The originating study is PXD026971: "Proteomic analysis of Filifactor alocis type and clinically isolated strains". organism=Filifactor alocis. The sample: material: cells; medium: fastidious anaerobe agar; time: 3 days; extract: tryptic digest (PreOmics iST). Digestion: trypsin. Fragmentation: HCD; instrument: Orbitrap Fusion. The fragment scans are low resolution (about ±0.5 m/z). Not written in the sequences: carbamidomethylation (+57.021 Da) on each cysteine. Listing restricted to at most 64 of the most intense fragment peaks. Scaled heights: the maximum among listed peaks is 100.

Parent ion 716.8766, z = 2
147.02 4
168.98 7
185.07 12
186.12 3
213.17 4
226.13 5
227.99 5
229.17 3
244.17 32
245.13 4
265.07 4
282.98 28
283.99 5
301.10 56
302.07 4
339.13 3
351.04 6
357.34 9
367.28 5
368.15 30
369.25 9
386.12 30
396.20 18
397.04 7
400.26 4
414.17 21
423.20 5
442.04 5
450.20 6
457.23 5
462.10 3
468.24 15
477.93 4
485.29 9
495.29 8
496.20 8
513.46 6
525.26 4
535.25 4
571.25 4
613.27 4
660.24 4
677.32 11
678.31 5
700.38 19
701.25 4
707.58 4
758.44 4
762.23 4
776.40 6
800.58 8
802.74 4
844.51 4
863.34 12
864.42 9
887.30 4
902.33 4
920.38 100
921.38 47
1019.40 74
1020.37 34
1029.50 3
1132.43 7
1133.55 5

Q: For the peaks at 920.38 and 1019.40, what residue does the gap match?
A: The observed gap, 99.02, agrees with the residue mass of valine (V), 99.07.

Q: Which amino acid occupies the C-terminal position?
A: That is lysine (K).

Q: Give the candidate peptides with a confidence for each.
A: EGNIVGYSQGALPK - secure

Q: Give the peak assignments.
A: 147.02 is y1 +K, 244.17 is y2 +P, 357.34 is y3 +L, 485.29 is y5 +GA, 613.27 is y6 +Q, 700.38 is y7 +S, 863.34 is y8 +Y, 920.38 is y9 +G, 1019.40 is y10 +V, 301.10 is b3 +EGN, 414.17 is b4 +I, 226.13 is y2-H2O, 339.13 is y3-H2O, 468.24 is y5-NH3, 168.98 is b2-H2O, 282.98 is b3-H2O, 396.20 is b4-H2O, 495.29 is b5-H2O, 386.12 is a4, 701.25 is y7 13C, 921.38 is y9 13C, 1020.37 is y10 13C

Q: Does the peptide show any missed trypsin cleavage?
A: Missed sites: 0.

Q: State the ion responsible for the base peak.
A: m/z 920.38 represents y9, namely the last 9 residues (GYSQGALPK), charge 1+.

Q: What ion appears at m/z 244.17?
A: At m/z 244.17 the ion is y2, which denotes the last 2 residues (PK), charge 1+.